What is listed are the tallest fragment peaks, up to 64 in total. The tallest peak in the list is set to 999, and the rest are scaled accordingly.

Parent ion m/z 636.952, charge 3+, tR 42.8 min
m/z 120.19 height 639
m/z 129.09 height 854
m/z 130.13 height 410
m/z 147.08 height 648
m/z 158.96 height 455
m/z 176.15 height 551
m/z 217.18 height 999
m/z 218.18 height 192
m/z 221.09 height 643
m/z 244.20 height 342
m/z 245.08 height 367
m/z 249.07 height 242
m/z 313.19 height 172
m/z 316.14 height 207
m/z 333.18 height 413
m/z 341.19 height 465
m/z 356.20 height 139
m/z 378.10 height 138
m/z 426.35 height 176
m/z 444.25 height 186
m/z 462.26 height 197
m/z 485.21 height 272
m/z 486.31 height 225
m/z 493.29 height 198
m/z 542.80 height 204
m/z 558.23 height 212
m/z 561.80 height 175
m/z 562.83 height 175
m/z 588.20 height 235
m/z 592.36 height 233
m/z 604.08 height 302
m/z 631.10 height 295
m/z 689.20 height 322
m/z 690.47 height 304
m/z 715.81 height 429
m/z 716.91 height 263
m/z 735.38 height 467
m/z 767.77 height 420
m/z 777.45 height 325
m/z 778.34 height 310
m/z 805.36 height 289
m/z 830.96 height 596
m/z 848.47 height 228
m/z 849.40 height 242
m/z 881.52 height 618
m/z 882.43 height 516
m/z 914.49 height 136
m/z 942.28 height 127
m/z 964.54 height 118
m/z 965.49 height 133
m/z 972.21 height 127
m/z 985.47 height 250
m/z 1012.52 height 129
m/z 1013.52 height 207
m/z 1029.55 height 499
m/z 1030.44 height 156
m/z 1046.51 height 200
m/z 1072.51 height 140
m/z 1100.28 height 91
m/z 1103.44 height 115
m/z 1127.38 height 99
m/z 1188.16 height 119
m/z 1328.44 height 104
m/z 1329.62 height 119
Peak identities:
imm F 120.19
y1-H2O 129.09
y1 147.08
imm W 158.96
a2 221.09
b2 249.07
y2-NH3 316.14
y2 333.18
y3-H2O 444.25
y3 462.26
y7++ 493.29
y11++ 715.81
y5 735.38
y13++ 830.96
y6 848.47
y14++ 881.52
y7 985.47
Peptide: FTDDDKSDHLSWEWK
Reliability: 0.99
PTMs: none | Molecular formula: C86H117N21O29 | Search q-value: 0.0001 | Measured neutral mass: 1907.834 Da | Order taken from the database: D5-D8, S11-W12

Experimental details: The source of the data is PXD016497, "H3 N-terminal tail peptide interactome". The analysed material came from Xenopus laevis. Experimental condition: material: egg extract; extract: biotinylated H3.3 N-terminal tail peptide pull-down, streptavidin beads. The proteins were cleaved with trypsin. Run on Orbitrap Fusion, fragmented with HCD. Fragment m/z values are accurate only to about 0.5.